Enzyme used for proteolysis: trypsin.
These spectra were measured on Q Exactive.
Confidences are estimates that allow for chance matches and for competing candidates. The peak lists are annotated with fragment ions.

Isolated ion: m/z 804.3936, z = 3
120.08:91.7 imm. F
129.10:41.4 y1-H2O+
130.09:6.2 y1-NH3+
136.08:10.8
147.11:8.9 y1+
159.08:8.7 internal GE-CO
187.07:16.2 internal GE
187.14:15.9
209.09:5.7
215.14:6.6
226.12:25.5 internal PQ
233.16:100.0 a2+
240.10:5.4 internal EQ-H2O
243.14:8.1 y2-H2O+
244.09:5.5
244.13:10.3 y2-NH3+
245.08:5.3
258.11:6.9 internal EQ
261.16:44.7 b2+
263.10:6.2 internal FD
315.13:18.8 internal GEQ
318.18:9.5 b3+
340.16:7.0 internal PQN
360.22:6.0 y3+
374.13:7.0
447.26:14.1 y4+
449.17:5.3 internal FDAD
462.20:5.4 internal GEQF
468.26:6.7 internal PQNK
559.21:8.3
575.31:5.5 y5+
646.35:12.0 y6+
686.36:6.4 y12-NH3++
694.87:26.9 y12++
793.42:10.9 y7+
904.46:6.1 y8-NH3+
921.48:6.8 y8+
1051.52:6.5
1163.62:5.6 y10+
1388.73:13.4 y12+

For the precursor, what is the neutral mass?
2410.159 Da, found by subtracting 1.00728 from the m/z and multiplying the difference by 3.

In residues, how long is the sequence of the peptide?
21 residues.

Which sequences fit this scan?
FIGEQFDADPQNKQFAQSVNK, 0.99

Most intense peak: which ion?
The annotation at m/z 233.16 is a2+, which stands for the first 2 residues (FI), charge 1+, minus CO.

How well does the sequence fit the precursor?
The calculated m/z is 804.3924, so the error is +1.5 ppm.

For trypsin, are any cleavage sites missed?
Cleavage did not occur after K13; the total is 1.

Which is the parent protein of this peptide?
Uncharacterized protein (AA0117_g10769, A0A177DVY5, Alternaria alternata), residues 460 to 480.